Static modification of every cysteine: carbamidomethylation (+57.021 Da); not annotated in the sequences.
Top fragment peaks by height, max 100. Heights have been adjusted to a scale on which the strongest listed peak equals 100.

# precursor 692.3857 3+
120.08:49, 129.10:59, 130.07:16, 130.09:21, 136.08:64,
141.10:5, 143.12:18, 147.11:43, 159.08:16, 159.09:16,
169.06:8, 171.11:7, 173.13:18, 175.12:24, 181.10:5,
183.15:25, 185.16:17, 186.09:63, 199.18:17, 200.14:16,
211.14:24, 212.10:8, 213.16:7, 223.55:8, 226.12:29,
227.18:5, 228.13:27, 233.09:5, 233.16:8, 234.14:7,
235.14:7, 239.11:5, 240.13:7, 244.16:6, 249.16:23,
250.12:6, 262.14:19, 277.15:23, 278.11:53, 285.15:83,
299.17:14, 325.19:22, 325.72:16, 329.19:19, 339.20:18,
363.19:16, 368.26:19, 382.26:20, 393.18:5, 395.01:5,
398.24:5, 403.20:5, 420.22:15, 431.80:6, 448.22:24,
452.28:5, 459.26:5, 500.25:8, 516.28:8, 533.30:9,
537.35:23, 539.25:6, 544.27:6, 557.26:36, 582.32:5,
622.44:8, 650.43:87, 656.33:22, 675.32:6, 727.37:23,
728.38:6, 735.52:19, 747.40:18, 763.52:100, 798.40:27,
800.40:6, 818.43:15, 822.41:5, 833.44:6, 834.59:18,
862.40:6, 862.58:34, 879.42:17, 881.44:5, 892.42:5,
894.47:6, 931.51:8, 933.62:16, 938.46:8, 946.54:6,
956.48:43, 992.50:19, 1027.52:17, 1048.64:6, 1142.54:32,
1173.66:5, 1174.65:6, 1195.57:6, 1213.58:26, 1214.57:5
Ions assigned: 129.10 y1-H2O, 130.09 y1-NH3, 147.11 y1, 228.13 AVG internal, 262.14 y2, 299.17 AAVG internal, 325.72 b6^2, 363.19 y3, 382.26 b7^2, 431.80 b8^2, 500.25 y4, 537.35 b5, 539.25 y5-H2O, 557.26 y5, 622.44 a6, 650.43 b6, 656.33 y6, 727.37 y7, 735.52 a7, 763.52 b7, 798.40 y8, 834.59 a8, 862.58 b8, 881.44 y9-H2O, 931.51 y19^2, 933.62 b9, 938.46 y10-H2O, 956.48 y10, 1027.52 y11, 1048.64 b10, 1142.54 y12, 1195.57 y13-H2O, 1213.58 y13
Best candidate: GRLPLLLVAN[Deamidated]AGTAAVGHTDK (99%)
Modified residues: deamidation on N10
Backbone bonds with an ion: 16 of 20
Organism: Mus musculus
Observed mass: 2074.135 Da

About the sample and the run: Sample organism: Mus musculus. The sample: material: male germ cells; fraction: fraction 5. The digesting enzyme was trypsin. Instrument: Q Exactive HF (fragmentation by HCD).